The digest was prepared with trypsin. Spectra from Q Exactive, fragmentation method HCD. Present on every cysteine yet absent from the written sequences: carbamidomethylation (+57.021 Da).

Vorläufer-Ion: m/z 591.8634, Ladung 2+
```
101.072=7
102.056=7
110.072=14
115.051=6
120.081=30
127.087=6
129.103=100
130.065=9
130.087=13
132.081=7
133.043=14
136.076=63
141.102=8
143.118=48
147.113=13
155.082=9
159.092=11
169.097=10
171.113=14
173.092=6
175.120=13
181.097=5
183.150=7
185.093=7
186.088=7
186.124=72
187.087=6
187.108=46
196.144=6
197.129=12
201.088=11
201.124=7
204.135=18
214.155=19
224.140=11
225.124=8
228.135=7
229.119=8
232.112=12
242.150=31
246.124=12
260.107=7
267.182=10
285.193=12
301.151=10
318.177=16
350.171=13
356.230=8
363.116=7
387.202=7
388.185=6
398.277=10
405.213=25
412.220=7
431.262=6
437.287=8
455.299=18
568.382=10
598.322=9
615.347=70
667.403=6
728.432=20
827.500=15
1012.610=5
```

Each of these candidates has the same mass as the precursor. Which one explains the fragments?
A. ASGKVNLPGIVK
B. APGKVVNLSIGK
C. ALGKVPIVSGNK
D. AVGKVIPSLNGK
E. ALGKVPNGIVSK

Result: D, AVGKVIPSLNGK. Looking at matched b and y ions, we get 1 for A, 3 for B, 4 for C, 13 for D and 2 for E.

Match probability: 0.99
Assigned peaks:
129.103 → y1-H2O
130.087 → y1-NH3
143.118 → a2
147.113 → y1
171.113 → b2
186.124 → y2-H2O
187.108 → y2-NH3
204.135 → y2
228.135 → b3
285.193 → internal VGK
301.151 → y3-NH3
318.177 → y3
356.230 → b4
398.277 → internal GKVI
412.220 → internal PSLN
431.262 → y4
437.287 → b5-H2O
455.299 → b5
568.382 → b6
598.322 → y6-NH3
615.347 → y6
728.432 → y7
827.500 → y8
1012.610 → y10